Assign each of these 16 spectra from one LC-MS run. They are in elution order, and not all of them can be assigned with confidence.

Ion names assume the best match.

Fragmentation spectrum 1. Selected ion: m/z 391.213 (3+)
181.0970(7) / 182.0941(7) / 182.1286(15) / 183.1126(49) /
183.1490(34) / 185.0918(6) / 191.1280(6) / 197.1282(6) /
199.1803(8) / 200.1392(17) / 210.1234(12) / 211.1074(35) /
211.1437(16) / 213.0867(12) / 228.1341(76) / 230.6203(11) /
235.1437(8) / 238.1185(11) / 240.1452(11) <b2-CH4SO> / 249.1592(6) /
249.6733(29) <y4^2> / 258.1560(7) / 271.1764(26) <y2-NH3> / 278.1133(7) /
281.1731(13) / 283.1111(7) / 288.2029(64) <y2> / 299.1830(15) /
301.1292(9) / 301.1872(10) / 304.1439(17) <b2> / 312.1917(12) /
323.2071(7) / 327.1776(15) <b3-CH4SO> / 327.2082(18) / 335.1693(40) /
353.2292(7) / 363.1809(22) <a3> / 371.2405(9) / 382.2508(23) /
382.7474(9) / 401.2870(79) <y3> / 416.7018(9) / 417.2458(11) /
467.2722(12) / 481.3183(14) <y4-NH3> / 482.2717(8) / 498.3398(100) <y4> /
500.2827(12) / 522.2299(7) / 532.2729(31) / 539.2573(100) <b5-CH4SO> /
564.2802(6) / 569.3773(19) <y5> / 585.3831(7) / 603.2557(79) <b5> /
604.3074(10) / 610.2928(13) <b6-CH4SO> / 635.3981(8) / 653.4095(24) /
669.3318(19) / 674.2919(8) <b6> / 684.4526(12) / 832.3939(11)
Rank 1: RM[+15.9949]SPDAPIIR 0.99
Protein match: Pyruvate flavodoxin/ferrodoxin oxidoreductase (nifJ, Q8KC02)
Probable co-eluting peptide: QVIYHDELR, charge 3, m/z 391.54; its peaks: 228.1341 is b2 | 417.2458 is y3 | 532.2729 is y4 | 669.3318 is y5 | 832.3939 is y6

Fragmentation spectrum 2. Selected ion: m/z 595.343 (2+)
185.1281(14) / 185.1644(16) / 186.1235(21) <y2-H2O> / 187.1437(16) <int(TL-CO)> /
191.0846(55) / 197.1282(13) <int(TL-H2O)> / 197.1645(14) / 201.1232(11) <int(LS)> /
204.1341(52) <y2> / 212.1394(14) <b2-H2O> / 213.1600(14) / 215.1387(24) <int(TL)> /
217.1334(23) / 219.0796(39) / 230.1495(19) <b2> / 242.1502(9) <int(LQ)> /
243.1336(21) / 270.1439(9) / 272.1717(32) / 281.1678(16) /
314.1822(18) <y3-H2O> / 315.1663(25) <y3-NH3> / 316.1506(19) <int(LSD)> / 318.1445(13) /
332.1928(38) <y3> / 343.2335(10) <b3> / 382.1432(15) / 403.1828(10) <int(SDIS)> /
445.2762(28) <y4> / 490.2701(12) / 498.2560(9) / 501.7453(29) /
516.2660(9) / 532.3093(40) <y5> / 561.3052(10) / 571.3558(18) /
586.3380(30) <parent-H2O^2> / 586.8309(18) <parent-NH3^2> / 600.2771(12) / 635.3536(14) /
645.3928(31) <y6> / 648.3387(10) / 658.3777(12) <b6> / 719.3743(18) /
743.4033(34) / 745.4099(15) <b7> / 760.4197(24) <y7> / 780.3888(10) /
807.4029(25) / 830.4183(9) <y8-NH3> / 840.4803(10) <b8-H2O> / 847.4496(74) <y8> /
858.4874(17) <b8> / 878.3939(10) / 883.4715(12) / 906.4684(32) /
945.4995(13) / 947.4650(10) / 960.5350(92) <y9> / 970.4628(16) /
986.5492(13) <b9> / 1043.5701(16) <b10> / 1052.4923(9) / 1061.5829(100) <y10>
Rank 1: KTLSDISLQGK 0.99
Protein match: Phosphoglycerate kinase (pgk, Q8KAE1)

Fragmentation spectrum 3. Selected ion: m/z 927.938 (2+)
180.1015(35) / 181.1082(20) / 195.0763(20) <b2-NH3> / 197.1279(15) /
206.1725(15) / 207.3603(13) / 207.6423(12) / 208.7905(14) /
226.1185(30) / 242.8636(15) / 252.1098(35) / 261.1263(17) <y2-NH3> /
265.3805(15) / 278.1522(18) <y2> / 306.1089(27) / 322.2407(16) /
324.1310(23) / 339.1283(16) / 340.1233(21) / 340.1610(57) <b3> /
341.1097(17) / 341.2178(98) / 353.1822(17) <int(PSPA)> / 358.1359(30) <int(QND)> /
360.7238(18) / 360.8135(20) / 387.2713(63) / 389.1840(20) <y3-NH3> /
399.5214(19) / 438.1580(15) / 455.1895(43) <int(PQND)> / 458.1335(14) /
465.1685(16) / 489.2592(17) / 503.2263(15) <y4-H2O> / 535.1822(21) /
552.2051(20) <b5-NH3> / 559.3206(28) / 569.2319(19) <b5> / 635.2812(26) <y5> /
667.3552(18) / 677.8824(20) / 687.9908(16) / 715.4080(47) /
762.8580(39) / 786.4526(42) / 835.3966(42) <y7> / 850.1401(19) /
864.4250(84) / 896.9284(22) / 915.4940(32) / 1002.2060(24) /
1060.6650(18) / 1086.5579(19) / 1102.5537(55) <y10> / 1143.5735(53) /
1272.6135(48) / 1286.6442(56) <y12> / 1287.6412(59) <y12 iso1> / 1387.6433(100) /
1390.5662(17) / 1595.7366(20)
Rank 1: NPQNDPSPAVSLNDQMK 0.90
Protein match: Lysine--tRNA ligase (lysS, Q8KCM7)

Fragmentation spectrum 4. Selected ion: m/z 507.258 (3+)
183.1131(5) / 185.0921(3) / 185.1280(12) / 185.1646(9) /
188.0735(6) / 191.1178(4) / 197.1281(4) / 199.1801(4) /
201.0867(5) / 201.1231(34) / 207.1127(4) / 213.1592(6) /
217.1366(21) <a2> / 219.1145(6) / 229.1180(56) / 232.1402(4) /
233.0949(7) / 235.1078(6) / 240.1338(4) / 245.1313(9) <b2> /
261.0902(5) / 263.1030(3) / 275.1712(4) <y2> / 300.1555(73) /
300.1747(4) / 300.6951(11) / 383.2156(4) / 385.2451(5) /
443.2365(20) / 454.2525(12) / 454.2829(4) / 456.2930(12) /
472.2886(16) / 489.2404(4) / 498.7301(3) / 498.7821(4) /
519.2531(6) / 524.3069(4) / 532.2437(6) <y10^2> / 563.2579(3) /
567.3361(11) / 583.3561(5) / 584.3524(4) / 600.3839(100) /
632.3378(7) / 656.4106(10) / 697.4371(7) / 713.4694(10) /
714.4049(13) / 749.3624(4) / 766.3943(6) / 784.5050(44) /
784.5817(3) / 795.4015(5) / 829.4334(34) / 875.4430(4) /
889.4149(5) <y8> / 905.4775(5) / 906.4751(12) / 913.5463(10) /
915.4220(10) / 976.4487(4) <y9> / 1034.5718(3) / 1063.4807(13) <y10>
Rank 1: LMIVSSGGEHFSQK 0.90
Protein match: Thiamine-phosphate pyrophosphorylase, putative (CT1174, Q8KD80)

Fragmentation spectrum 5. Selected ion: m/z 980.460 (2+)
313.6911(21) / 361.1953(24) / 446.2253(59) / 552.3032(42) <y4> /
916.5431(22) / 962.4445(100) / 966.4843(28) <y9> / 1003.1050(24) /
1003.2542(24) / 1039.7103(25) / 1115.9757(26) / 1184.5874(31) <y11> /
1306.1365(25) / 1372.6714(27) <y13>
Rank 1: TAQSEAGMAFGNSGVYIEK 0.60

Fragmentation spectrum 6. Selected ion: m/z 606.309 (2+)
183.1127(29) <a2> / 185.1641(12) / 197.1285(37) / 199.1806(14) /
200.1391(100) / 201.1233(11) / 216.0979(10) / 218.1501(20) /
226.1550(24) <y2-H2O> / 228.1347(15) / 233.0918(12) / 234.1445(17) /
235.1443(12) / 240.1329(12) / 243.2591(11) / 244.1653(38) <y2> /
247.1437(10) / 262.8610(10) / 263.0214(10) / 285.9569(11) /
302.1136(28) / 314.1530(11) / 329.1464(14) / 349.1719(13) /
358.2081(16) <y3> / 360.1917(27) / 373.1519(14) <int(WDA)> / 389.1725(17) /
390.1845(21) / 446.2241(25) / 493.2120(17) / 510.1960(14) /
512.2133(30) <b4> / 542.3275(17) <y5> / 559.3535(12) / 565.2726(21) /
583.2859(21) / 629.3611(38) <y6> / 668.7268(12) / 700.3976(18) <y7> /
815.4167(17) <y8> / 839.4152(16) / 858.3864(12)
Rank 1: [-17.0265]-QVWDASAINPK 0.99
Protein match: Sulfur oxidation protein SoxX (soxX, Q8KDN0)

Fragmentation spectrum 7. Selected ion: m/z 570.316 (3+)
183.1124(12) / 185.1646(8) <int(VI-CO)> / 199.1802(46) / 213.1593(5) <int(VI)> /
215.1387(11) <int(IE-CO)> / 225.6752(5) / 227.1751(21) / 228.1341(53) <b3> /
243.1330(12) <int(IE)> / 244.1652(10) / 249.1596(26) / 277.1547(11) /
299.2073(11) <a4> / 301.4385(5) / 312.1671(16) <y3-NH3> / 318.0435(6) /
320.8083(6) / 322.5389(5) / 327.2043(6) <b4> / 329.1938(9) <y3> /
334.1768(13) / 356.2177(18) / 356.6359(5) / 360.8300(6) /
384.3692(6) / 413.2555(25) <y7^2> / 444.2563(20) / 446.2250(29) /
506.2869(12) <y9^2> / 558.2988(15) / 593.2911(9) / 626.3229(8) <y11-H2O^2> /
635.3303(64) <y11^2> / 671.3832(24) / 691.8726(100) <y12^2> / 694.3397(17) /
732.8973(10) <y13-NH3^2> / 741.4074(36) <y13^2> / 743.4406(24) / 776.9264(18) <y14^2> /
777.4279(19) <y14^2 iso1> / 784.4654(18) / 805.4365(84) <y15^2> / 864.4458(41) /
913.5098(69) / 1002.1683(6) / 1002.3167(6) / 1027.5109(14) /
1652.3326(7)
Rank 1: VGAVIEEADRLNIPGR 0.99
Protein match: Phosphoribosylformylglycinamidine synthase subunit PurL (purL, Q8KD17)
Probable co-eluting peptide: IYGITFPSDK, charge 2, m/z 570.80; its peaks: 277.1547 is b2 | 334.1768 is b3 | 446.2250 is y4 | 593.2911 is y5 | 694.3397 is y6 | 864.4458 is y8 | 1027.5109 is y9

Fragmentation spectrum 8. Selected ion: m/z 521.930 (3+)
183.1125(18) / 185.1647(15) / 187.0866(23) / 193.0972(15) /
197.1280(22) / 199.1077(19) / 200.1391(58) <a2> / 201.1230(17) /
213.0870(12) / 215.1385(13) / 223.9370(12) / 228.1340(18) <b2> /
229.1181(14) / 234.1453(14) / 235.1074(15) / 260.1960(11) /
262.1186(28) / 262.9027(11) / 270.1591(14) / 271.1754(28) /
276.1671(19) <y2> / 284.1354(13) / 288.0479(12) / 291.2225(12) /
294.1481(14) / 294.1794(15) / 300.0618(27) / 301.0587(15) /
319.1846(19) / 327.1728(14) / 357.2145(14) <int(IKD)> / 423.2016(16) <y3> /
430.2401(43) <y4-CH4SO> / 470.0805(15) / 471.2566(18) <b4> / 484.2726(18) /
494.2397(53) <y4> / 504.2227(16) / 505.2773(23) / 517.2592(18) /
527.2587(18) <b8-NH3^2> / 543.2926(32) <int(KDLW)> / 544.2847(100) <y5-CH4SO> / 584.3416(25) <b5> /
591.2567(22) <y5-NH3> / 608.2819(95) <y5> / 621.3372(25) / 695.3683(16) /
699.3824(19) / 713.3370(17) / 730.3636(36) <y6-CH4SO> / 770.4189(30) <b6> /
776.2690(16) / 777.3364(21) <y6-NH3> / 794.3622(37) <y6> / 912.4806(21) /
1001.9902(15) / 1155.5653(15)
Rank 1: NIKDLWWNAM[+15.9949]TR 0.99
Protein match: Glycine--tRNA ligase (glyQS, Q8KAB1)

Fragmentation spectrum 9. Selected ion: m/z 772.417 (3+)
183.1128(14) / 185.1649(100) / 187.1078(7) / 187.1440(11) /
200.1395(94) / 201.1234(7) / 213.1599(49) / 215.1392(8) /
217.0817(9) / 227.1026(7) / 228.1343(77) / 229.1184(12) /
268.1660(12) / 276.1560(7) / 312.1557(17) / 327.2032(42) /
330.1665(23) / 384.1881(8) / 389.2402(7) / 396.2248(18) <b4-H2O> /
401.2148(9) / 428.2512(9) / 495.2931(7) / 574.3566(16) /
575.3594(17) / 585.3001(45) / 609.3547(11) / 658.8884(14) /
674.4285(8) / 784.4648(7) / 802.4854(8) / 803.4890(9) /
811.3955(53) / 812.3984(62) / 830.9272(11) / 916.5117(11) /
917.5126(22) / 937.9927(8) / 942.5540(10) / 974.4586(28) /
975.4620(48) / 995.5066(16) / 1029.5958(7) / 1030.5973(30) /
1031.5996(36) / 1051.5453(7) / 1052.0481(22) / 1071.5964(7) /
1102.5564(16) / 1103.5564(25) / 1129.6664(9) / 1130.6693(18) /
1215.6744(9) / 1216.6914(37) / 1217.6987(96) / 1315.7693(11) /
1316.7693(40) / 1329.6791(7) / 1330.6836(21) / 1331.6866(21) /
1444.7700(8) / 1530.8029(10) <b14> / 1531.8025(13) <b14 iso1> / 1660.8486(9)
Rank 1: QTLATVTDTIQKVMELRPDR 0.60
Probable co-eluting peptide: IVLDTLESLNLKYPEPSPER, charge 3, m/z 771.75; its peaks: 213.1599 is b2 | 401.2148 is y3 | 585.3001 is y5 | 811.3955 is y7 | 974.4586 is y8 | 1102.5564 is y9 | 1329.6791 is y11

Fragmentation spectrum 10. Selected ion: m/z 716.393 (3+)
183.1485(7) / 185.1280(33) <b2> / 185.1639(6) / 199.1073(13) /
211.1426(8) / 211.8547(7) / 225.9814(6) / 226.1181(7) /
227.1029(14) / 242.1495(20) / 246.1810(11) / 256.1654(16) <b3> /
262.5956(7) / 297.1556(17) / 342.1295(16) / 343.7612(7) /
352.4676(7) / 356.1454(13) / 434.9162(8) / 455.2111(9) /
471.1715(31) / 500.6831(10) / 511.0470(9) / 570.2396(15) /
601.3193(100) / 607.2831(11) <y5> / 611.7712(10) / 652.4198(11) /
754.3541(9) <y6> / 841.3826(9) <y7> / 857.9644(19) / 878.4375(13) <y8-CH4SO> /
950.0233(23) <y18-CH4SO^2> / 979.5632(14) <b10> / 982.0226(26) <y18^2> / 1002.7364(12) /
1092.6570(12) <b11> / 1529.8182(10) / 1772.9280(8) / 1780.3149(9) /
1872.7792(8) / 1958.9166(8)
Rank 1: ALAIAARPNTILTSFGDM[+15.9949]LR 0.90
Protein match: Hydrogenase expression/formation protein HypD (hypD, Q8KBJ3)

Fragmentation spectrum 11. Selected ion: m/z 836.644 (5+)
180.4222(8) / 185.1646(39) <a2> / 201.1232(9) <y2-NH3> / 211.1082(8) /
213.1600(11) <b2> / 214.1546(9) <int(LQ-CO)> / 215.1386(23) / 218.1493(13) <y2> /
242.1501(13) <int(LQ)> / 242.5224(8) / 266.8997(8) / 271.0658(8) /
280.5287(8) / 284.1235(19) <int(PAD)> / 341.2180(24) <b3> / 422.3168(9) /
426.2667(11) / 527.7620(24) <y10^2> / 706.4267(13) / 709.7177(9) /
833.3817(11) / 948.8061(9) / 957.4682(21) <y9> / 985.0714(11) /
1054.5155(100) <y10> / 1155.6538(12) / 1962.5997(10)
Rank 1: VLQISDSNKVAMPADWPNNLLIKDHVIIPPANNVEDAK 0.60

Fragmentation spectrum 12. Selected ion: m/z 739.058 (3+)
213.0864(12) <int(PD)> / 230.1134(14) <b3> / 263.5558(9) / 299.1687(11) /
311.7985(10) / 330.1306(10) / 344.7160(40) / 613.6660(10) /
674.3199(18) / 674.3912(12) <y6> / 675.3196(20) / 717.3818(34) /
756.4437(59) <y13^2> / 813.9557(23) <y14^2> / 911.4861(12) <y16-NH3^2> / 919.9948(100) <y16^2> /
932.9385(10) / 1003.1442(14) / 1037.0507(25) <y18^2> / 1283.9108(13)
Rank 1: AASFPDDWRPIATLLSGNKR 0.90
Protein match: Glucosamine inositolphosphorylceramide transferase 1 N-terminal domain-containing protein (CT0220, Q8KFV1)

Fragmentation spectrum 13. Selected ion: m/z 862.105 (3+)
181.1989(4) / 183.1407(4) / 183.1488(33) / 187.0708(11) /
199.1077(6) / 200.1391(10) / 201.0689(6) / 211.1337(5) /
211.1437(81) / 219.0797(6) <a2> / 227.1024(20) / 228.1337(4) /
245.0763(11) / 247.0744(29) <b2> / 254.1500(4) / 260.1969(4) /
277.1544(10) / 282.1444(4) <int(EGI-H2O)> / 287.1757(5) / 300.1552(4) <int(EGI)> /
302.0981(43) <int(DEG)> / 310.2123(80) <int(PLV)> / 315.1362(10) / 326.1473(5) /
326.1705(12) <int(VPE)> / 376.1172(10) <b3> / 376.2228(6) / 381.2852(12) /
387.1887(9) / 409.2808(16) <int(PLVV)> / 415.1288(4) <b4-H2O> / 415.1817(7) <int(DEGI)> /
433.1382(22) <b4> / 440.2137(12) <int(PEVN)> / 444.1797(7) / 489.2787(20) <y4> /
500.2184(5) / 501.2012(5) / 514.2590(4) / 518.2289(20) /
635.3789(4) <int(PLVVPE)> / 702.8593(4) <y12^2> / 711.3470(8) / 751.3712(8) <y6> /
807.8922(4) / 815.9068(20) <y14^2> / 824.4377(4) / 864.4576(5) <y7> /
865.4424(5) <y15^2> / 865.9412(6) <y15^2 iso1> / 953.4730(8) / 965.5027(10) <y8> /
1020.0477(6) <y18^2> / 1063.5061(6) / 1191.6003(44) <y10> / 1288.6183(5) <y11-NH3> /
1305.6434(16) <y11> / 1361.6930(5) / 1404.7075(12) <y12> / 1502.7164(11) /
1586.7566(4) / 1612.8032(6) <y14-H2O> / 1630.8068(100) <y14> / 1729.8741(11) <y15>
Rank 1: MDEGIPLVVPEVNPETIFDREGK 0.99
Protein match: Aspartate-semialdehyde dehydrogenase (asd, Q8KB62)

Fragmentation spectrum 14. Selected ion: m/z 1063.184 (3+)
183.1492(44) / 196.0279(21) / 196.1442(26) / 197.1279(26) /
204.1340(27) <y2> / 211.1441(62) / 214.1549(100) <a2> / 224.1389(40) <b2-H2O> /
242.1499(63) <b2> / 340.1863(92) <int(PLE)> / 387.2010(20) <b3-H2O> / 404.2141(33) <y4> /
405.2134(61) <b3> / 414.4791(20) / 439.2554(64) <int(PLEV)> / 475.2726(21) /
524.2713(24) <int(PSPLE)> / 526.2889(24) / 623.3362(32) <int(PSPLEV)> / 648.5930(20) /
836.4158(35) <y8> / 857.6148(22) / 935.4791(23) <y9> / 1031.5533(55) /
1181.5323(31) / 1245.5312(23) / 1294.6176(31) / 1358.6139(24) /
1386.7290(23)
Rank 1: QLYPSPLEVIEGPLM[+15.9949]NGM[+15.9949]NHVGDLFAEGK 0.60

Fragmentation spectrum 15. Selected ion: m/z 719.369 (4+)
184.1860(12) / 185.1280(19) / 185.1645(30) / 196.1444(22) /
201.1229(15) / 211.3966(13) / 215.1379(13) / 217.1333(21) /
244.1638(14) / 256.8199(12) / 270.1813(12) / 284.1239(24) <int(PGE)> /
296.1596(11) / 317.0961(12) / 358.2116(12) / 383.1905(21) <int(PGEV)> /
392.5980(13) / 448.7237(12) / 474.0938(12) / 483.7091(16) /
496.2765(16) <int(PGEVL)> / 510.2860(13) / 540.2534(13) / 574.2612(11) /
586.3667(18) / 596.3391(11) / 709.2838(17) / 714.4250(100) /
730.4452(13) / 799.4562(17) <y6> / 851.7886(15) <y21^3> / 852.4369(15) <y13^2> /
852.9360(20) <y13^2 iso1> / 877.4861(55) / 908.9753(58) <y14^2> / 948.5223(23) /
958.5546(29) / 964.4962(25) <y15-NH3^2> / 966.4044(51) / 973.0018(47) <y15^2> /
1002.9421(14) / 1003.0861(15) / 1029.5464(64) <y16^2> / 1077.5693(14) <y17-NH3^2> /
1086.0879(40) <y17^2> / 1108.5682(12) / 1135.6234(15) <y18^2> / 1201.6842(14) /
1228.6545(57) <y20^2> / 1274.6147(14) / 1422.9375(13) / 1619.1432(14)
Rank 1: SSM[+15.9949]PGEVLLQLYNRDNELFQHVIR 0.90
Protein match: Replication restart protein PriA (priA, Q8KD67)
Probable co-eluting peptide: FGEM[+15.9949]EVWALEAYGAANILR, charge 3, m/z 719.36; its peaks: 586.3667 is y5 | 709.2838 is b6 | 714.4250 is y7 | 877.4861 is y8 | 948.5223 is y9 | 966.4044 is b8

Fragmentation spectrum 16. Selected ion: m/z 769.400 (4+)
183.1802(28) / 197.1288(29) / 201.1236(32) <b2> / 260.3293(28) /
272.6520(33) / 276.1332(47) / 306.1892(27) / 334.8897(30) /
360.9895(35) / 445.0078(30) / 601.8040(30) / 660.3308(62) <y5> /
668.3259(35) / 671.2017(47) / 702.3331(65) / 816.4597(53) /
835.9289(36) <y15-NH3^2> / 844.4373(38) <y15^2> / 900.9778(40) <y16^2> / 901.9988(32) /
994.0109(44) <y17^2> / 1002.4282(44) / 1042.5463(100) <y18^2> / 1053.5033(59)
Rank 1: LSAIDKSFEPWLEELRGATATVEELNR 0.60

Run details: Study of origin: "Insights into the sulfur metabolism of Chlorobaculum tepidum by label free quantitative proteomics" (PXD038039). Species sampled: Chlorobaculum tepidum TLS. Conditions of this sample: material: whole cell lysate; time: 40 hours post incubation. Protein cleavage by trypsin. The fragmentation method was HCD.